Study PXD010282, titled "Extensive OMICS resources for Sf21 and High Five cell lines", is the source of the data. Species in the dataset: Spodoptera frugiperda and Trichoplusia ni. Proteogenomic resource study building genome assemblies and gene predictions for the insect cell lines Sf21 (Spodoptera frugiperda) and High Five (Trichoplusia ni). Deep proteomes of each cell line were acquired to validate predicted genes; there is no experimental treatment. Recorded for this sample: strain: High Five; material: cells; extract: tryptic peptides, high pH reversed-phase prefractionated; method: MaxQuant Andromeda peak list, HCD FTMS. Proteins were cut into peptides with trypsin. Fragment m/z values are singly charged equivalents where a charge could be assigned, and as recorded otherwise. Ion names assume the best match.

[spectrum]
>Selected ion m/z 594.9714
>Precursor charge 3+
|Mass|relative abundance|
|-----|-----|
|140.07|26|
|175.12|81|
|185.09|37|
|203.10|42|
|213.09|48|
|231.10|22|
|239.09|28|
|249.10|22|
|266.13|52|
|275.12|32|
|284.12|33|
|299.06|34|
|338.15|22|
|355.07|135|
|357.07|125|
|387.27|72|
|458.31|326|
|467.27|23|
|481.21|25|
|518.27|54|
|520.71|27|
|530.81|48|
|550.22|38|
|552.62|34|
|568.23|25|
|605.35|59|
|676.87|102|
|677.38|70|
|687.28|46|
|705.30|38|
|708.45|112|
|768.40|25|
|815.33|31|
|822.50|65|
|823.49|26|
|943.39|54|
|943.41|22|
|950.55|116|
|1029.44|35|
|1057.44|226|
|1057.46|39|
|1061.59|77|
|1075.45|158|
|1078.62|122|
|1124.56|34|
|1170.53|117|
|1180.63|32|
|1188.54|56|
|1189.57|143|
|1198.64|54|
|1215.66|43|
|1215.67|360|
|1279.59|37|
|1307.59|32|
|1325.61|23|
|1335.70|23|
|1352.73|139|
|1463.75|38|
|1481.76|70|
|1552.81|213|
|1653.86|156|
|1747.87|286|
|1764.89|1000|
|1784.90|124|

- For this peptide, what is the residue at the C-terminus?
  Arginine [R].

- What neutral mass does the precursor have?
  1781.892 Da, obtained as 3 × (m/z − 1.00728).

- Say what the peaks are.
  y1 (175.12), y3 (387.27), y4 (458.31), y6 (708.45), y7 (822.50), y8 (950.55), y9 (1078.62), y10 (1215.67), y11 (1352.73), y11^2 (676.87), y12 (1481.76), y13 (1552.81), y13^3 (518.27), y14 (1653.86), b2 (231.10), b5 (568.23), b6 (705.30), b8^2 (481.21), b9 (1075.45), b10 (1188.54), b11 (1325.61), y8-NH3^2 (467.27), y9-NH3 (1061.59), y10-NH3 (1198.64), y11-NH3 (1335.70), y12-H2O (1463.75), y13-NH3^2 (768.40), b2-H2O (213.09), b3-H2O (284.12), b5-H2O (550.22), b6-H2O (687.28), b7-H2O (815.33), b8-H2O (943.39), b9-H2O (1057.44), b10-H2O (1170.53), b11-H2O (1307.59), a2 (203.10), int HQ (266.13), int HH (275.12), int AEH (338.15)

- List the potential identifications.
  1. ETAEHHQQNIHAVLR | 0.99